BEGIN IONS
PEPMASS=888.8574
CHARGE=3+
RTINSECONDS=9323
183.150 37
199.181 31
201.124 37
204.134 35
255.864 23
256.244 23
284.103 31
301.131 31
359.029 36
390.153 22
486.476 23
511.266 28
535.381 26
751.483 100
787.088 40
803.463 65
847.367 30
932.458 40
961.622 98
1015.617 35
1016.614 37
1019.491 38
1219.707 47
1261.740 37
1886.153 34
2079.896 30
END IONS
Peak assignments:
y2+ 204.134
y9+ 803.463
y11+ 1015.617
y13+ 1219.707
b7+ 751.483
b9+ 961.622
b11+ 1261.740
internal WN 301.131
internal PLWN 511.266
y11+ 13C 1016.614
Call: VRPTALLPLWNIAGFVLGASSALLGK, probability 90%
Theoretical neutral mass: 2663.5527 Da | Precursor error: -0.9 ppm | Bond coverage: 7 of 25 | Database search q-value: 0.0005 | Source protein: 5-demethoxyubiquinone hydroxylase, mitochondrial (COQ7, A0A8C4HZ13) | Protein positions: 112-137 | Residues whose order the peaks leave open: V1-L7, P8-L9, W10-N11, I12-A13, G14-F15, V16-L17, G18-L24, G25-K26

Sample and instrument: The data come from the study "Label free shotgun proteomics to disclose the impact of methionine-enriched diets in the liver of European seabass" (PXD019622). Taxonomy: Dicentrarchus labrax. Recorded for this sample: material: liver; time: 85 days of feeding. The peptides come from proteins digested with trypsin. The instrument in this experiment was Q Exactive.